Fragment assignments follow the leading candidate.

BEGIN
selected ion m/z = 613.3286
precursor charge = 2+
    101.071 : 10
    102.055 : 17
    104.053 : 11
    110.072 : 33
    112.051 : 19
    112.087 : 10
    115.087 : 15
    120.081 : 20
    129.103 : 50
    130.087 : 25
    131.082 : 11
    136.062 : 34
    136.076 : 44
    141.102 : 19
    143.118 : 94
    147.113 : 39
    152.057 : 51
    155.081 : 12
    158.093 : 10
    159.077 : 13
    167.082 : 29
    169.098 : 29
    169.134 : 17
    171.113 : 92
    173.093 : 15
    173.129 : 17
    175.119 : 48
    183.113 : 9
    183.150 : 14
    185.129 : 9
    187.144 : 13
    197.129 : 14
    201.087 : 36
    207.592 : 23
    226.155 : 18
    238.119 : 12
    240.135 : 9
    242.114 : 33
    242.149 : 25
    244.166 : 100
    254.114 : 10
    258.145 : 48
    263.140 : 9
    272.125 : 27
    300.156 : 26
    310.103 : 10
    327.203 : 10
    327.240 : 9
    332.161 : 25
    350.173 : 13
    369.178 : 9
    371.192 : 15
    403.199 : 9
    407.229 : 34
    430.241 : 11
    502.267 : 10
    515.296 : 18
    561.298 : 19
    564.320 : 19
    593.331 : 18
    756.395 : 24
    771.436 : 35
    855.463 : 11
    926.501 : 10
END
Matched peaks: 102.055 (E immonium) | 129.103 (y1-H2O) | 130.087 (y1-NH3) | 136.076 (Y immonium) | 143.118 (a2) | 147.113 (y1) | 171.113 (b2) | 226.155 (y2-H2O) | 244.166 (y2) | 254.114 (internal AEA-H2O) | 272.125 (internal AEA) | 300.156 (b3) | 332.161 (internal VYS-H2O) | 350.173 (internal VYS) | 371.192 (b4) | 407.229 (y3) | 593.331 (y5) | 756.395 (y6) | 855.463 (y7) | 926.501 (y8)
Top candidate: VAEAVYSVYPK, probability 0.99
Modifications: none
Monoisotopic mass: 1224.6390 Da
Backbone bonds with an ion: 8 of 10

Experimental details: Source organism: Neurospora crassa. Recorded for this sample: strain: FGSC 2489; genotype: wild type; medium: Vogel's salts, pre-grown on 2% sucrose; treatment: glucomannodextrins; dose: 2 mM; time: 2 minute; extract: IMAC phosphopeptide enrichment. Proteolysis was carried out with trypsin. Acquired on Q Exactive.